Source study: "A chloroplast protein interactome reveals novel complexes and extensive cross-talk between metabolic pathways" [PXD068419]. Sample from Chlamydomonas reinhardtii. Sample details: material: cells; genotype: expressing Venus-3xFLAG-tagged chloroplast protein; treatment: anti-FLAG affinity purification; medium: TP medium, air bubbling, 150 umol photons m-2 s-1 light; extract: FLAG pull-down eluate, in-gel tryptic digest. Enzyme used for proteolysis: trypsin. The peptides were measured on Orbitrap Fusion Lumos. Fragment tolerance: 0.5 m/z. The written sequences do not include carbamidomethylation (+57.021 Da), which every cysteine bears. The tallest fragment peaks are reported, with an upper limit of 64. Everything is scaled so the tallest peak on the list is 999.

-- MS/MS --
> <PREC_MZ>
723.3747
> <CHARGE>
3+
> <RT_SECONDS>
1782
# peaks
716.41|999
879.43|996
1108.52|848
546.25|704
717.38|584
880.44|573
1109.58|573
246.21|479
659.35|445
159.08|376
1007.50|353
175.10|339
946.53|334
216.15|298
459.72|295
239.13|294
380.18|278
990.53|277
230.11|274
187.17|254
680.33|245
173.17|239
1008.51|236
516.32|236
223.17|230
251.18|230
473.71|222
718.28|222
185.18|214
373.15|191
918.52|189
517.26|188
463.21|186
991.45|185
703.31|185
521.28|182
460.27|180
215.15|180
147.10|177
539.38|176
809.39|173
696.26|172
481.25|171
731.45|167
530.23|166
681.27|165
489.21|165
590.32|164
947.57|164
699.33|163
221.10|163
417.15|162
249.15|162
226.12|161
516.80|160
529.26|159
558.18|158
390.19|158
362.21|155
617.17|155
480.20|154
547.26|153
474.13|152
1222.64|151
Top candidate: LSKTHIEHITQ(deam)YGIGNEAR
Conf.: 0.90
Modifications: deamidation on Q11
Chemical formula: C94H150N28O31
Precursor error: +0.0 ppm
Peak assignments: 173.17 a2 | 175.10 y1 | 246.21 y2 | 473.71 b8 2+ | 489.21 y4 | 521.28 b9-H2O 2+ | 529.26 y5-NH3 | 530.23 b9 2+ | 539.38 a5 | 546.25 y5 | 547.26 y5 isotope | 659.35 y6 | 680.33 b6 or y12 2+ | 699.33 y7-NH3 | 716.41 y7 | 717.38 y7 isotope | 809.39 b7 | 879.43 y8 | 880.44 y8 isotope | 918.52 a8 | 946.53 b8 | 947.57 b8 isotope | 1222.64 y11